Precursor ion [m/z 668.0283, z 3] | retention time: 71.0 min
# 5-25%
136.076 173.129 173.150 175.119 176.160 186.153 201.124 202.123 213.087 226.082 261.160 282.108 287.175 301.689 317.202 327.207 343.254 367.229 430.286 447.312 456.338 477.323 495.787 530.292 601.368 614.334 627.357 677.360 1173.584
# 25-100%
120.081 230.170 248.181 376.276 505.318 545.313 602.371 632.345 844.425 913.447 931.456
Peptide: [TMT6plex]-SIDSPDSLENIPEK[TMT6plex] (99%)
Modified residues: a TMT 6/10/11-plex tag on the N-terminus and a TMT 6/10/11-plex tag on K14 | Molecular formula: C81[13C]8H146N18[15N]2O31 | Bond coverage: 10 of 13 | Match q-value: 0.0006 | Measured neutral mass: 2001.063 Da | Termini: one end was not made by the enzyme | Residues the ladder does not order: P5-D6, L8-E9, N10-I11
Fragment assignments: {"y1": 376.276, "y2": 505.318, "y3": 602.371, "y3^2+": 301.689, "b1": 317.202, "b2": 430.286, "b3": 545.313, "b4": 632.345, "b6": 844.425, "b7": 931.456, "b9": 1173.584, "y10-NH3^2+": 677.360, "b4-H2O": 614.334, "b7-H2O": 913.447, "internal SL-CO": 173.129, "internal SL": 201.124, "internal PD": 213.087, "cleaved tag": 230.170}

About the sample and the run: Sample origin: Mus musculus. The sample: material: liver. The digestion used trypsin. For these measurements the instrument was Q Exactive HF.